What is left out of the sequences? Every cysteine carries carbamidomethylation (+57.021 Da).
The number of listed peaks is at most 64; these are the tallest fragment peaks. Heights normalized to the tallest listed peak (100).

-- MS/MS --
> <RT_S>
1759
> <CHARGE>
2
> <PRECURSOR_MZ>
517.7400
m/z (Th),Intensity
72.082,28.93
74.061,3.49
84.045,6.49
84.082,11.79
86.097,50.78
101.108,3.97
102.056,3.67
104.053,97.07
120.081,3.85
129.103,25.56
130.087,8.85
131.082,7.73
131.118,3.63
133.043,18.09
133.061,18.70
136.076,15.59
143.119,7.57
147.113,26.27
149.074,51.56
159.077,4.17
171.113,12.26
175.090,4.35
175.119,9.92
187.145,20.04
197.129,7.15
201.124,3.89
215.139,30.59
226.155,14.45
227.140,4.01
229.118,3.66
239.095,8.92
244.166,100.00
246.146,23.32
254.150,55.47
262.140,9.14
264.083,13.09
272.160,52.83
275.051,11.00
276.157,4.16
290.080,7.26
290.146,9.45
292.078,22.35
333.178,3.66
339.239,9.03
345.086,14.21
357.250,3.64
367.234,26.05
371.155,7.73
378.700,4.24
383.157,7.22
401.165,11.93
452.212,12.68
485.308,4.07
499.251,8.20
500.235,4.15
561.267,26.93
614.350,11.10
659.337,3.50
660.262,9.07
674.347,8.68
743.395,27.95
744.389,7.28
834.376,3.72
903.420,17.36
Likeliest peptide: MCQ(+0.98)EAAVPK (90%)
Calculated monoisotopic mass: 1033.4573 Da; Bond coverage: 6 of 8; Source protein: Hemogen (HEMGN, Q9BXL5)
Ions assigned: 147.113 y1+ | 244.166 y2+ | 485.308 y5+ | 614.350 y6+ | 743.395 y7+ | 903.420 y8+ | 452.212 y8++ | 292.078 b2+ | 129.103 y1-H2O+ | 130.087 y1-NH3+ | 226.155 y2-H2O+ | 227.140 y2-NH3+ | 264.083 a2+ | 401.165 int Q(+0.98)EAA | 72.082 imm(V) | 84.045 imm(E-H2O) | 84.082 imm(K-NH3) | 101.108 imm(K) | 102.056 imm(E) | 104.053 imm(M) | 133.043 imm(C(cam))

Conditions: The sample was prepared from Homo sapiens. The sample: material: erythroid cells differentiated from umbilical cord blood; fraction: SCX fraction 1; method: label-free, Q Exactive. The peptides come from proteins digested with trypsin. Fragmentation method: HCD.